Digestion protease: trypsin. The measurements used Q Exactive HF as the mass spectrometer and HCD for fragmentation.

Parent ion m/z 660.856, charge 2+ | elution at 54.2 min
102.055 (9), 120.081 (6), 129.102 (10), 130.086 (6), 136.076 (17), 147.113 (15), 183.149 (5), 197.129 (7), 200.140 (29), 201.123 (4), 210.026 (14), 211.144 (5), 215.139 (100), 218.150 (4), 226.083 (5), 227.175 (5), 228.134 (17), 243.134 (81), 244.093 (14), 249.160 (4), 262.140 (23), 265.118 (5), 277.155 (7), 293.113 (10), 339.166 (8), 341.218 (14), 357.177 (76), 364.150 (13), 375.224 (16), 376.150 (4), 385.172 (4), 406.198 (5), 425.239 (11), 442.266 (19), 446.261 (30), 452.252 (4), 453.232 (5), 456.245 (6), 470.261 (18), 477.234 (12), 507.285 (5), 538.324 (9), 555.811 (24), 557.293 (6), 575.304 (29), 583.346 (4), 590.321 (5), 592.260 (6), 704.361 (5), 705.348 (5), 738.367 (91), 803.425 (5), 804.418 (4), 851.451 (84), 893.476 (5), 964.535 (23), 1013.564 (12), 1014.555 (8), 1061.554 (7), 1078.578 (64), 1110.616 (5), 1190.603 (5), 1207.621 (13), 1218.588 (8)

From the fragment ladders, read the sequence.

The precursor at m/z 660.856 with charge 2+ has a neutral mass of 1319.697 Da.

y series (read from the C-terminus; start 19.018, water plus a proton):
y1 147.113: +128.095 = K
y2 262.140: +115.027 = D
y3 375.224: +113.084 = L/I
y4 446.261: +71.037 = A
y5 575.304: +129.043 = E
y6 738.367: +163.063 = Y
y7 851.451: +113.084 = L/I
y8 964.535: +113.084 = L/I
y9 1078.578: +114.043 = N
y10 1207.621: +129.043 = E
Intact peptide (MH+) less the final y ion: 113.08 = L/I

Series: b; read from: N-terminus; start: a proton (1.007):
b2 243.134: +242.127 = possibly E + L/I, or K + N (order not shown)
b3 357.177: +114.043 = N
b4 470.261: +113.084 = L/I
b5 583.346: +113.085 = L/I

Peptide match LENLLYEALDK; calc. mass 1319.697 Da. These steps cannot tell L from I.

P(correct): 0.99
Annotated peaks: immonium E 102.055; y1-H2O 129.102; y1-NH3 130.086; immonium Y 136.076; y1 147.113; NL-CO internal 200.140; a2 215.139; EN-H2O internal 226.083; LL internal 227.175; NL internal 228.134; b2 243.134; EN internal 244.093; LY-CO internal 249.160; y2 262.140; YE-CO internal 265.118; LY internal 277.155; YE internal 293.113; b3-H2O 339.166; NLL internal 341.218; b3 357.177; YEA internal 364.150; y3 375.224; LYE internal 406.198; a4 442.266; y4 446.261; b4-H2O 452.252; b4-NH3 453.232; b4 470.261; LYEA internal 477.234; y5-H2O 557.293; y5 575.304; b5 583.346; y6 738.367; y7 851.451; y8 964.535; y9-NH3 1061.554; y9 1078.578; y10-NH3 1190.603; y10 1207.621